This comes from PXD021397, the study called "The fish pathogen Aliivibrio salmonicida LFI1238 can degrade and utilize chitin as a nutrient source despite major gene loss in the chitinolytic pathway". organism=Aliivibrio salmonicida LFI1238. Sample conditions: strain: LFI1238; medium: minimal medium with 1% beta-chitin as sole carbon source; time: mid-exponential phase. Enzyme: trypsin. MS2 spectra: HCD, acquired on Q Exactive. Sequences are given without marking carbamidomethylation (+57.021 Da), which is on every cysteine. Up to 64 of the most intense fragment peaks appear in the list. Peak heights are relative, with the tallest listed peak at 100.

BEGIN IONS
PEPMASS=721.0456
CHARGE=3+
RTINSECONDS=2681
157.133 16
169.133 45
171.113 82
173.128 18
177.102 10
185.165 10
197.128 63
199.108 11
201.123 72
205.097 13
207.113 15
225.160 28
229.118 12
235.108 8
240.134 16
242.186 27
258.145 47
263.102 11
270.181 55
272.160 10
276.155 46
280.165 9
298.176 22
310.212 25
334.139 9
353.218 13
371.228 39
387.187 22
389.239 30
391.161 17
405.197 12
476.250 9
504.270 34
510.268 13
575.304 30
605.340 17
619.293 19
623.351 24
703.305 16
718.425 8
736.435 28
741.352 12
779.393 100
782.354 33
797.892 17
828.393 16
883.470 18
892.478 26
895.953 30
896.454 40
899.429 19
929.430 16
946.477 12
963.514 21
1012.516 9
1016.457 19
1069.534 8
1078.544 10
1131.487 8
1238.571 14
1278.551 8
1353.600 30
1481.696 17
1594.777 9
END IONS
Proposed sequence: GLVTPVLKDCDALGFADIEK
How sure: very high, 99%
Modifications: only the fixed ones
Matched intensity: 71%
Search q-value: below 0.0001
Protein: Dihydrolipoyllysine-residue succinyltransferase component of 2-oxoglutarate dehydrogenase complex (sucB, B6EHV5)
Location: 276-295
Measured neutral mass: 2160.115 Da
Annotated peaks:
779.393: y7+
171.113: b2+
201.123: int. VT
197.128: int. PV
270.181: b3+
258.145: y2-H2O+
276.155: y2+
169.133: int. PV-CO
896.454: y16++ isotope
371.228: b4+
504.270: y4+
1353.600: y12+
575.304: y5+
389.239: y3+
895.953: y16++
242.186: a3+
892.478: y8+
310.212: int. PVL
298.176: int. VTP
963.514: y9+
173.128: int. VT-CO
391.161: int. GFAD
797.892: y14++
1481.696: y13+
1238.571: y11+
205.097: int. GF
353.218: b4-H2O+
741.352: y13++
946.477: y17++
229.118: int. DI
199.108: int. TP
177.102: int. GF-CO
1078.544: y10+
334.139: int. FAD
1594.777: y14+
280.165: int. VTP-H2O
Apparently also in the isolation window: ALSHTLLM[+15.9949]FDSFYDVEEK (3+, m/z 721.01): b3+ 272.160, y3+ 405.197, b5+ 510.268, y5+ 619.293, b6+ 623.351, b7+ 736.435, y6+ 782.354, b8+ 883.470, y7+ 929.430, y8+ 1016.457, y9+ 1131.487, y10+ 1278.551